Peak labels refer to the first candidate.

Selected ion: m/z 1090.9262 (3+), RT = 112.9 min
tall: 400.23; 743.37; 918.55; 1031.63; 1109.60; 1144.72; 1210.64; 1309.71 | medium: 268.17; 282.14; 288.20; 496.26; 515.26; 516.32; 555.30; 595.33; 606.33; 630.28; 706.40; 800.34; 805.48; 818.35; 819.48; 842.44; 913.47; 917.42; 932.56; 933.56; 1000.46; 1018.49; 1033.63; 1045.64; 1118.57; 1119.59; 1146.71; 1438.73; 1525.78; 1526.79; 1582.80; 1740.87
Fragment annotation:
int GPI: 268.17
y_3: 400.23
int PGPIM: 496.26
y_4: 515.26
y_10++: 555.30
b_6: 595.33
y_5: 630.28
y_6: 743.37
y_7: 842.44
y_8: 913.47
b_9: 918.55
b_10: 1031.63
y_10: 1109.60
b_11: 1144.72
y_11: 1210.64
y_12: 1309.71
y_13: 1438.73
y_14: 1525.78
y_14 isotope: 1526.79
y_15: 1582.80
y_17: 1740.87
Proposed peptide: VPGPIMPLILLPTTSGTGSEVTPVAVLDDPQR (confidence 99%)
Modifications: none
Molecular formula: C146H244N36O46S
Explained intensity: 78%
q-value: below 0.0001
Organism: Paracoccus denitrificans
Residues the ladder does not order: V1-M6, P7-I9, P12-S15, G16-T17, P23-V24, P30-R32

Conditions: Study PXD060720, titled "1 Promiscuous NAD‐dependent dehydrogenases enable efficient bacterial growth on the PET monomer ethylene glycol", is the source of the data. This sample is of Paracoccus denitrificans SD1 origin. Experimental condition: material: cells. The proteins were cleaved with trypsin. Note that the data were acquired on Orbitrap Exploris 480 with HCD fragmentation.